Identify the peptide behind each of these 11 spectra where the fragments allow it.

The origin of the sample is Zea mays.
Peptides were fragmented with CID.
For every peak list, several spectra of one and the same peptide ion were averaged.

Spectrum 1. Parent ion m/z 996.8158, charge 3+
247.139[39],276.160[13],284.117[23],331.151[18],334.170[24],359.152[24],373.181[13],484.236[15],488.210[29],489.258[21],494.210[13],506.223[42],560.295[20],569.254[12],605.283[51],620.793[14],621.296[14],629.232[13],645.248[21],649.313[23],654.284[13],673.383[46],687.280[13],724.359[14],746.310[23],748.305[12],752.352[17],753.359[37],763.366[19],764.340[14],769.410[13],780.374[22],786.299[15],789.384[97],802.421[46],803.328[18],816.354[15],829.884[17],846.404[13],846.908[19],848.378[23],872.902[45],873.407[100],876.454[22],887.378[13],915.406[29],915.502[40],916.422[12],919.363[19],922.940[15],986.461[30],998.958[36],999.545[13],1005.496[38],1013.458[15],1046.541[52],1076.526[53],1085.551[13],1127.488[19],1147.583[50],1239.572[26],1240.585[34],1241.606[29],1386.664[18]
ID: LMN(deam)GNNTGPINLGNPGEFTMLELAEN(deam)LI
Confidence: low
Runners-up: LMNGNN(deam)TGPINLGNPGEFTMLELAEN(deam)LI, very low; LMNGN(deam)NTGPINLGNPGEFTMLELAEN(deam)LI, very low
Annotated peaks (best match):
y4 489.258
y5 +A 560.295
y6 +L 673.383
y7 +E 802.421
y8 +L 915.502
y9 +M 1046.541
y10 +T 1147.583
b6 645.248
b7 +T 746.310
b8 +G 803.328
b10 +PI 1013.458
b11 +N 1127.488
b12 +L 1240.585
b8-17 786.299
internal PGE 284.117
b12 13C 1241.606

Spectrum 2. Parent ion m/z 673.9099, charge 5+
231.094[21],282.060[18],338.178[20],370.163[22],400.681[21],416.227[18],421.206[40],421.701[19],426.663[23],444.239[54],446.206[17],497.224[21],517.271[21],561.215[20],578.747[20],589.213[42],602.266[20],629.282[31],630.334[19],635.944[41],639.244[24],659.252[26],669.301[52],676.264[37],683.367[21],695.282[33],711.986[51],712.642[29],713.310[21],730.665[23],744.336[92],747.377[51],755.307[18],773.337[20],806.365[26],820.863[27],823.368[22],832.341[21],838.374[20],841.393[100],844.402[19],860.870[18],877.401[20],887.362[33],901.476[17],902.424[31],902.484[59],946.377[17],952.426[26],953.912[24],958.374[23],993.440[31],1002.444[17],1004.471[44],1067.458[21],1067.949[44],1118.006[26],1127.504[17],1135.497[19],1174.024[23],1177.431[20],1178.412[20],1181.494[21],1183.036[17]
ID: MAYGHNEQDMVLLHHEVEVEYPDGQPAEK
Confidence: high
Runners-up: none found
Chemical formula: C146H217N39O49S2
Backbone bonds with an ion: 8 of 28
Stretches of unproven order: M1-M10, V11-L12, L13-E16, V17-E18, V19-E20, D23-Q25, P26-K29
Annotated peaks:
y4 444.239
y7 +DGQ 744.336
y8 +P 841.393
y8(2+) 421.206
y9 +Y 1004.471
b10 1177.431
b10(2+) 589.213
b12(2+) +VL 695.282
b16(3+) 635.944
b18(2+) +VE 1067.458
b18(3+) 711.986
b20(2+) +VE 1181.494
y8-18 823.368
y8(2+) 13C 421.701
b18(2+) 13C 1067.949

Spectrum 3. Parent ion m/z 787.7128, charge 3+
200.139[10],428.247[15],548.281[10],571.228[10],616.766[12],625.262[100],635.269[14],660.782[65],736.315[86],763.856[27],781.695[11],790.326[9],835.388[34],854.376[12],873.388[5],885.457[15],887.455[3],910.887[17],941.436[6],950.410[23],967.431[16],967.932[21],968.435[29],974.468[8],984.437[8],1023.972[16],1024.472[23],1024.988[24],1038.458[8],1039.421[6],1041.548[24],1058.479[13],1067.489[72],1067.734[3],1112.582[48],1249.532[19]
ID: NISLINKEEAPDSDVTEEMAR
Confidence: very high
Runners-up: none found
Chemical formula: C97H161N27O39S
Backbone bonds with an ion: 11 of 20
Stretches of unproven order: N1-I2, N6-E9, P11-S13, E17-M19, A20-R21
Annotated peaks:
y5 635.269
y6 +T 736.315
y7 +V 835.388
y8 +D 950.410
y11 +PDS 1249.532
y11(2+) 625.262
y12(2+) +A 660.782
y16(2+) 910.887
y17(2+) +I 967.431
y18(2+) +L 1023.972
y19(2+) +S 1067.489
b4 428.247
b9 1041.548
b10 +A 1112.582
b14(2+) 763.856
b19(2+) 1058.479
b10-17(2+) 548.281
b18-17(2+) 984.437
a2 200.139
parent-18(3+) 781.695
y17(2+) 13C 967.932
y17(2+) 13C2 968.435
y18(2+) 13C 1024.472
y18(2+) 13C2 1024.988

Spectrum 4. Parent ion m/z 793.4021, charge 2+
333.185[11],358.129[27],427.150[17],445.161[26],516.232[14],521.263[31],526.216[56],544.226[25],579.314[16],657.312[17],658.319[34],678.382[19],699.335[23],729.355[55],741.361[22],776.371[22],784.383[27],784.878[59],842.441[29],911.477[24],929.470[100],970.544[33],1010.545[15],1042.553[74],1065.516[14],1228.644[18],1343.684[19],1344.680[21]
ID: NQDSVISIAHSTWK
Confidence: very high
Runners-up: none found
Chemical formula: C69H108N20O23
Backbone bonds with an ion: 10 of 13
Stretches of unproven order: N1-Q2, S11-T12, W13-K14
Annotated peaks:
y2 +WK 333.185
y4 +ST 521.263
y5 +H 658.319
y6 +A 729.355
y7 +I 842.441
y8 +S 929.470
y9 +I 1042.553
y11 +SV 1228.644
y12 +D 1343.684
b3 +NQD 358.129
b4 +S 445.161
b5 +V 544.226
b6 +I 657.312
b10 1065.516
b4-18 427.150
b5-18 526.216
a5 516.232
parent-18(2+) 784.383
parent-17(2+) 784.878
y12 13C 1344.680

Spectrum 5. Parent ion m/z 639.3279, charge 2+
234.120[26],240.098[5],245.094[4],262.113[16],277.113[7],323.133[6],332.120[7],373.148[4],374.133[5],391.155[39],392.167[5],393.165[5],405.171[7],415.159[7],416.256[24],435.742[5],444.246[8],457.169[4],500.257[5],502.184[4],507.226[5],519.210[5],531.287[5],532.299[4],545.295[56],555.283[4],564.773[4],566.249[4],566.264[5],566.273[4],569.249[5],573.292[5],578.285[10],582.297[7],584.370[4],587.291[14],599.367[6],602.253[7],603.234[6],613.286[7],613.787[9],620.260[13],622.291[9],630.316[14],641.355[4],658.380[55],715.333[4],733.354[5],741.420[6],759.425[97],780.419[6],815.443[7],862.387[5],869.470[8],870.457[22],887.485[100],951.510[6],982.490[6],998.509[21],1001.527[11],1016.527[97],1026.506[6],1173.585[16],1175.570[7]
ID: NFEQTLEQLR
Confidence: very high
Runners-up: none found
Chemical formula: C55H88N16O19
Backbone bonds with an ion: 7 of 9
Stretches of unproven order: Q8-R10
Annotated peaks:
y3 +QLR 416.256
y4 +E 545.295
y5 +L 658.380
y6 +T 759.425
y7 +Q 887.485
y7(2+) 444.246
y8 +E 1016.527
y9(2+) +F 582.297
b2 +NF 262.113
b3 +E 391.155
b4 +Q 519.210
b5 +T 620.260
b7 +LE 862.387
y5-17 641.355
y6-18 741.420
y7-18 869.470
y7-17 870.457
y8-18 998.509
y8-17(2+) 500.257
y9-18(2+) 573.292
b3-18 373.148
b3-17 374.133
b4-17 502.184
b5-18 602.253
b5-17 603.234
b6-18 715.333
a2 234.120
parent-18(2+) 630.316
internal FE 277.113
internal FEQ 405.171

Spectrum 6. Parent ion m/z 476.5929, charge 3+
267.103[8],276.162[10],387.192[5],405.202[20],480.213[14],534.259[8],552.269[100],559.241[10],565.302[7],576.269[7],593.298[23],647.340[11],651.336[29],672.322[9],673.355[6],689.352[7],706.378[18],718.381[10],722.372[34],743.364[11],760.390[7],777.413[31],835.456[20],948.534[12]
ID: NVEHLLAVFETR
Confidence: very high
Runners-up: none found
Chemical formula: C64H102N18O19
Backbone bonds with an ion: 7 of 11
Stretches of unproven order: N1-H4, T11-R12
Annotated peaks:
y2 +TR 276.162
y3 +E 405.202
y4 +F 552.269
y5 +V 651.336
y6 +A 722.372
y7 +L 835.456
y8 +L 948.534
b4 480.213
b5 +L 593.298
b6 +L 706.378
b7 +A 777.413
y3-18 387.192
y4-18 534.259
b5-17 576.269
b6-17 689.352
b7-17 760.390
a5 565.302
internal EH 267.103

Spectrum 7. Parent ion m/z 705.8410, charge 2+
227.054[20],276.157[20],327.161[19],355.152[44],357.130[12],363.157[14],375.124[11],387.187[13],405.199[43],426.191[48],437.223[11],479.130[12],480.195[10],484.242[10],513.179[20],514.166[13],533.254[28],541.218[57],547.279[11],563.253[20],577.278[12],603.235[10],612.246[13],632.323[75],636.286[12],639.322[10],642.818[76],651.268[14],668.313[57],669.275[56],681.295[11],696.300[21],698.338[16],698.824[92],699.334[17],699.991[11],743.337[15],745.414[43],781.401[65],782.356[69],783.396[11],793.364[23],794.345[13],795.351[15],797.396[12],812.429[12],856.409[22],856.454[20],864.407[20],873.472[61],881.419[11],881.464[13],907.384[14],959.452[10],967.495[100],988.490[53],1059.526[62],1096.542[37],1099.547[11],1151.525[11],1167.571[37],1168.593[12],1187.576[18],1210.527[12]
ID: NQ(deam)AESVIYQTEK
Confidence: low
Runners-up: N(deam)QAESVIYQTEK, low
Annotated peaks (best match):
y2 +EK 276.157
y5 +YQT 668.313
y6 +I 781.401
y8 +SV 967.495
y8(2+) 484.242
y9 +E 1096.542
y10 +A 1167.571
b7 743.337
y5-17 651.268
b5-18 513.179
b5-17 514.166
b6-18 612.246
internal AESV 387.187
y10 13C 1168.593

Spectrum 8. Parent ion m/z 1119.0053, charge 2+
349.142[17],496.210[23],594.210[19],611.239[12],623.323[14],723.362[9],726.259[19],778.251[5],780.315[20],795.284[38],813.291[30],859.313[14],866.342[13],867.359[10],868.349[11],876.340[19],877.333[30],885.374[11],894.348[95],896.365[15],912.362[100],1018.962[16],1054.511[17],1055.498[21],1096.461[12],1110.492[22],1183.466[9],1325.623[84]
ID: NSFFDDSVPSSPAYTSGFSPK
Confidence: high
Runners-up: none found
Chemical formula: C101H141N23O35
Backbone bonds with an ion: 9 of 20
Stretches of unproven order: N1-F3, P9-S10, P12-Y14, T15-K21
Annotated peaks:
y7 723.362
y10 +PAY 1054.511
y13 +PSS 1325.623
b3 +NSF 349.142
b4 +F 496.210
b5 +D 611.239
b6 +D 726.259
b7 +S 813.291
b8 +V 912.362
b10 +PS 1096.461
b11 +S 1183.466
b5-17 594.210
b7-18 795.284
b8-18 894.348
parent-17(2+) 1110.492
y10 13C 1055.498

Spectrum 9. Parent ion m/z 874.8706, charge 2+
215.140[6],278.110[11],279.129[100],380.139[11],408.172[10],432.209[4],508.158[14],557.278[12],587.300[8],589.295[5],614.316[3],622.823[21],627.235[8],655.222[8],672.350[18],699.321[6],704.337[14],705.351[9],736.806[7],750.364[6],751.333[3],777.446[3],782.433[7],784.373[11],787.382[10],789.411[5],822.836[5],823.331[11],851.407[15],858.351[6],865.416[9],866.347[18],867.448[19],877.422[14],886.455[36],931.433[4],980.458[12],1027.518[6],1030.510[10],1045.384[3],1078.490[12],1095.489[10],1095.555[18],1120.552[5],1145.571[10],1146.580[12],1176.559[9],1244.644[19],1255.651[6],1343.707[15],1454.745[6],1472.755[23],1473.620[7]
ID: NYDDFNEFFWSHK
Confidence: very high
Runners-up: none found
Chemical formula: C83H101N19O24
Backbone bonds with an ion: 7 of 12
Stretches of unproven order: N1-Y2, W10-K13
Annotated peaks:
y4 557.278
y5 +F 704.337
y6 +F 851.407
y7 +E 980.458
b2 +NY 278.110
b4 +DD 508.158
b5 +F 655.222
b8 +NEF 1045.384
a5 627.235
parent-17(2+) 866.347
y5 13C 705.351

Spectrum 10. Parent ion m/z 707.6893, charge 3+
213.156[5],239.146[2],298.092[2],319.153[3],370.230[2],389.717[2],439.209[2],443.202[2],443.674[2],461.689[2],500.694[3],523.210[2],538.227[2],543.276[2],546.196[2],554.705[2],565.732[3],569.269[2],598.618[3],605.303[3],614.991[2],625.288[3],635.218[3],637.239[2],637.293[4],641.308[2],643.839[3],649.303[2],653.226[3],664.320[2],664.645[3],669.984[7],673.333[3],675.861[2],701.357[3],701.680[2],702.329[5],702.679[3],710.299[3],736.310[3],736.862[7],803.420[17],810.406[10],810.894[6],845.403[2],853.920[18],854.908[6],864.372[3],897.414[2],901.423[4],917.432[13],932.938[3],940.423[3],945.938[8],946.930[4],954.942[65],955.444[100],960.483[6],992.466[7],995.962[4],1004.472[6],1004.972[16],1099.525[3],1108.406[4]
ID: LVN(deam)SSFADLQKPQMELDGK
Confidence: very high
Runners-up: none found
Chemical formula: C92H149N23O32S
Backbone bonds with an ion: 11 of 18
Stretches of unproven order: L9-K11, P12-E15, D17-K19
Annotated peaks:
y3 +DGK 319.153
y8 917.432
y11(2+) +LQK 643.839
y12(2+) +D 701.357
y13(2+) +A 736.862
y14(2+) +F 810.406
y15(2+) +S 853.920
y16(2+) +S 897.414
y16(3+) 598.618
y17(2+) +N(deam) 954.942
y18(2+) +V 1004.472
y18(3+) 669.984
b2 +LV 213.156
b6 649.303
b15(2+) 845.403
y5-18 543.276
y17-18(2+) 945.938
y18-17(2+) 995.962
b7-18 702.329
parent-18(3+) 701.680
y17(2+) 13C 955.444

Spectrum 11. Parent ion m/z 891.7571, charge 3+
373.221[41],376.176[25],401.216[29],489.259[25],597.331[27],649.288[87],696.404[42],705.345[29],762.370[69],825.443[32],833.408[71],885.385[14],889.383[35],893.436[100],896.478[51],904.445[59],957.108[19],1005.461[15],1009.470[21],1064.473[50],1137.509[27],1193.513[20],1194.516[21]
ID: LMGVPVVEAPSEAEAEC(cam)AALC(cam)INDK
Confidence: very high
Runners-up: none found
Chemical formula: C112H185N29O40S3
Backbone bonds with an ion: 13 of 24
Protein match: Flap endonuclease 1 (FEN1, B4FHY0)
Taxon: Zea mays
Stretches of unproven order: L1-V4, P5-V6, P10-A15, N23-K25
Annotated peaks:
y3 +NDK 376.176
y4 +I 489.259
y5 +C(cam) 649.288
y6 +L 762.370
y7 +A 833.408
y8 +A 904.445
y9 +C(cam) 1064.473
y10 +E 1193.513
y16(2+) 889.383
b4 401.216
b6 +PV 597.331
b7 +V 696.404
b8 +E 825.443
b9 +A 896.478
a4 373.221
y10 13C 1194.516